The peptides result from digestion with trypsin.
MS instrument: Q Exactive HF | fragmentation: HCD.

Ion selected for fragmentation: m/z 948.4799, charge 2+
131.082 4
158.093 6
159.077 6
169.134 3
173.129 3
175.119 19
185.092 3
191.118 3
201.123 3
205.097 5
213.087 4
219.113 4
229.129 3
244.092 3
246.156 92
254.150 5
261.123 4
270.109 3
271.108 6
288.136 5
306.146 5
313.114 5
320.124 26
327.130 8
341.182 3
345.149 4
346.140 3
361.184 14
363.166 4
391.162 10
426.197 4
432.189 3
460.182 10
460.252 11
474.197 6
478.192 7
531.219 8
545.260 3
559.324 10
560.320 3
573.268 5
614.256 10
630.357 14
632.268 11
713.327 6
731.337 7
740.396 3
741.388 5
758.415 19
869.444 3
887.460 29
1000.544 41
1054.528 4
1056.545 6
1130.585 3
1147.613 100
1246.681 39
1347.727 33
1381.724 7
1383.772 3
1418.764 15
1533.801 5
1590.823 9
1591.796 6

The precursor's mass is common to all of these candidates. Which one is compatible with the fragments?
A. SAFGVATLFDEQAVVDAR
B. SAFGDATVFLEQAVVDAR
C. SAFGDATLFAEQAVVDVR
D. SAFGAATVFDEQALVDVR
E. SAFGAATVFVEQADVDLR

B, which is SAFGDATVFLEQAVVDAR.

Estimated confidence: secure
What each peak is:
| m/z | ion |
|---|---|
| 131.082 | a2 |
| 158.093 | y1-NH3 |
| 159.077 | b2 |
| 173.129 | internal TV-CO |
| 175.119 | y1 |
| 191.118 | internal AF-CO |
| 201.123 | internal TV |
| 205.097 | internal FG |
| 219.113 | internal AF |
| 229.129 | y2-NH3 |
| 244.092 | internal GDA |
| 246.156 | y2 |
| 288.136 | b3-H2O |
| 306.146 | b3 |
| 320.124 | internal FGD |
| 361.184 | y3 |
| 363.166 | b4 |
| 391.162 | internal AFGD |
| 460.182 | b5-H2O |
| 460.252 | y4 |
| 478.192 | b5 |
| 531.219 | b6-H2O |
| 559.324 | y5 |
| 630.357 | y6 |
| 632.268 | b7-H2O |
| 731.337 | b8-H2O |
| 741.388 | y7-NH3 |
| 758.415 | y7 |
| 869.444 | y16^2+ |
| 887.460 | y8 |
| 1000.544 | y9 |
| 1130.585 | y10-NH3 |
| 1147.613 | y10 |
| 1246.681 | y11 |
| 1347.727 | y12 |
| 1418.764 | y13 |
| 1533.801 | y14 |
| 1590.823 | y15 |